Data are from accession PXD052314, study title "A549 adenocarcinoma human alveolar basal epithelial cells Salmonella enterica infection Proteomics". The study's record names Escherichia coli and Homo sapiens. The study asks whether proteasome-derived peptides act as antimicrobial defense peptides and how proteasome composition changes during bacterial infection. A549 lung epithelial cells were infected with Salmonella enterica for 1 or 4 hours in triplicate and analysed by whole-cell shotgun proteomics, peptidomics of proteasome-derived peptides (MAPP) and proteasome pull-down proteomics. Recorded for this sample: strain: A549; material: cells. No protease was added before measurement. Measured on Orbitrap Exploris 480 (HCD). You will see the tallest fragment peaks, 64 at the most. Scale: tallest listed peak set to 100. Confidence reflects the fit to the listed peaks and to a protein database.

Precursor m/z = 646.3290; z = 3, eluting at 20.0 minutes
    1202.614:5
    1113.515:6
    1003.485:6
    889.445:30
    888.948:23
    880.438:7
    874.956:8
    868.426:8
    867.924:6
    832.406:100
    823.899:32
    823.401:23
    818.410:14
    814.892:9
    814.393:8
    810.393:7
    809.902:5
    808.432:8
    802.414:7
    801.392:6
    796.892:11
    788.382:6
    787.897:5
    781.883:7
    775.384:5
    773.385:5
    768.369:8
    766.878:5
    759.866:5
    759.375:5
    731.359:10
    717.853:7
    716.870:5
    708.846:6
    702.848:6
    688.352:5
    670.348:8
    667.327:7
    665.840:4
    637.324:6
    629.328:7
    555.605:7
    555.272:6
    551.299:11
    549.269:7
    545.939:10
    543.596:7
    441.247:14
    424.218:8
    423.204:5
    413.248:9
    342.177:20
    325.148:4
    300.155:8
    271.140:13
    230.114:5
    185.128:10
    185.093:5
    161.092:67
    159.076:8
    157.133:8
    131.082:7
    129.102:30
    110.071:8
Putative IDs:
1. KMYKHSNNKAMTTGAIAA (99%)
Mods: none
Monoisotopic mass: 1935.9659 Da
Error: -0.4 ppm
Share of listed intensity explained: 59%
Cleavages seen: 13 of 17
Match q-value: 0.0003
Source protein: Proteasome subunit beta type-1 (PSMB1, P20618)
Residues: 101-118
Protein's organism: Homo sapiens
What each peak is:
    1202.614:5 b10
    1113.515:6 ?
    1003.485:6 b8
    889.445:30 b7
    888.948:23 b16^2
    880.438:7 b16-NH3^2
    874.956:8 ?
    868.426:8 ?
    867.924:6 ?
    832.406:100 b15^2
    823.899:32 b15-NH3^2
    823.401:23 b15-H2O^2
    818.410:14 ?
    814.892:9 ?
    814.393:8 ?
    810.393:7 ?
    809.902:5 ?
    808.432:8 ?
    802.414:7 ?
    801.392:6 ?
    796.892:11 b14^2
    788.382:6 y9-H2O
    787.897:5 b14-H2O^2
    781.883:7 ?
    775.384:5 b6
    773.385:5 ?
    768.369:8 b13^2
    766.878:5 ?
    759.866:5 b13-NH3^2
    759.375:5 b13-H2O^2
    731.359:10 ?
    717.853:7 b12^2
    716.870:5 ?
    708.846:6 b12-H2O^2
    702.848:6 ?
    688.352:5 b5
    670.348:8 b5-H2O
    667.327:7 b11^2
    665.840:4 ?
    637.324:6 ?
    629.328:7 ?
    555.605:7 ?
    555.272:6 ?
    551.299:11 b4
    549.269:7 ?
    545.939:10 ?
    543.596:7 ?
    441.247:14 ?
    424.218:8 ?
    423.204:5 b3
    413.248:9 ?
    342.177:20 ?
    325.148:4 ?
    300.155:8 ?
    271.140:13 ?
    230.114:5 internal TGA
    185.128:10 internal AI
    185.093:5 ?
    161.092:67 y2
    159.076:8 internal TG
    157.133:8 internal AI-CO
    131.082:7 internal TG-CO
    129.102:30 ?
    110.071:8 imm H